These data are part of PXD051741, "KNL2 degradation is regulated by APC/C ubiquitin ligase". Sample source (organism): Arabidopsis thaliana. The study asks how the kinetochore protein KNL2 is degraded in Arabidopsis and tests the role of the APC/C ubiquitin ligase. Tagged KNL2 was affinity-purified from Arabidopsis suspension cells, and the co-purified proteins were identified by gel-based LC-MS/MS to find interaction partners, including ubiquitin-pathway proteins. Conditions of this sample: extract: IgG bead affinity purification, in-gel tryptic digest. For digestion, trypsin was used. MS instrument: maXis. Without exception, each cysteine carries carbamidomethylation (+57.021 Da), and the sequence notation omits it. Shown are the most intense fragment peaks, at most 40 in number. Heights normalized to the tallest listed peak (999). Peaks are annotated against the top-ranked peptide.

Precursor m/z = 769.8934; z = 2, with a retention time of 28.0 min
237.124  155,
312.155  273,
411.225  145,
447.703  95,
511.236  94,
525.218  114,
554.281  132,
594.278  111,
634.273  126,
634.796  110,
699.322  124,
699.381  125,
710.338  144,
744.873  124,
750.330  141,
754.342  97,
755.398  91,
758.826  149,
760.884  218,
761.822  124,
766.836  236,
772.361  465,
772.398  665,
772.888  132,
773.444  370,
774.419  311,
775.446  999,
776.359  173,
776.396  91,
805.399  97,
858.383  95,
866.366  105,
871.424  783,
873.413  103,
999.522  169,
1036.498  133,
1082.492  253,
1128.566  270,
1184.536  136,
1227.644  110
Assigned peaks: 871.424 [y8+]; 999.522 [y9+]; 1128.566 [y10+]; 1227.644 [y11+]; 312.155 [b3+]; 411.225 [b4+]; 760.884 [parent-H2O++]
Top candidate: (+26)-DGIVEKPEEAAAQR (unlikely)
Measured neutral mass: 1537.772 Da